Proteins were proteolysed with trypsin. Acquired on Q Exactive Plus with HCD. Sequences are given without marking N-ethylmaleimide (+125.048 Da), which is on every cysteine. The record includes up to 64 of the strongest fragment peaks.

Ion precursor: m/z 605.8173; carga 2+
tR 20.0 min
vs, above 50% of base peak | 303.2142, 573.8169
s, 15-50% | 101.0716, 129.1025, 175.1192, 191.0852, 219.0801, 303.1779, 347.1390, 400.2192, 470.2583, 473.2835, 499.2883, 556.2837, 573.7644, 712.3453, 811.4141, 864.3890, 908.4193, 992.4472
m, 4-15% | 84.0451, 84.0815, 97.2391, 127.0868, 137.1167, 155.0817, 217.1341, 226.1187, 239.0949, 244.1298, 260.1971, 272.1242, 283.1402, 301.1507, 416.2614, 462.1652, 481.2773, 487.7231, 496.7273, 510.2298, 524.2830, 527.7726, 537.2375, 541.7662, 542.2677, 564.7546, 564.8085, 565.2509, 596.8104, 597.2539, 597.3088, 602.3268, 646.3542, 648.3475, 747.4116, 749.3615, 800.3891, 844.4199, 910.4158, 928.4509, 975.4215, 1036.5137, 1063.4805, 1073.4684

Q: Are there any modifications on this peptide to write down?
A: Yes, it bears oxidation on M7.

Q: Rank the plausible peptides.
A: VGDKVFM(ox)DKR (secure, 99%)

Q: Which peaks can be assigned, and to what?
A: 84.08 is K-NH3 immonium; 129.10 is a2; 175.12 is y1; 244.13 is a3; 272.12 is b3; 301.15 is internal-GDK; 303.21 is y2; 400.22 is b4; 470.26 is y7++; 481.28 is b5-H2O; 499.29 is b5; 524.28 is y9-CH4SO++; 527.77 is y8++; 556.28 is y9++; 573.82 is parent-CH4SO++; 596.81 is parent-H2O++; 597.31 is parent-NH3++; 646.35 is b6; 648.35 is y5-CH4SO; 712.35 is y5; 747.41 is y6-CH4SO; 811.41 is y6; 844.42 is b8-CH4SO; 908.42 is b8; 1036.51 is b9
Probable co-eluting peptide: M(ox)AQDM(ox)EGLQR, charge 2, m/z 605.76; its peaks: 219.08 is b2; 303.18 is y2; 347.14 is b3; 416.26 is y3; 462.17 is b4; 473.28 is y4; 602.33 is y5; 749.36 is y6; 864.39 is y7; 992.45 is y8; 1063.48 is y9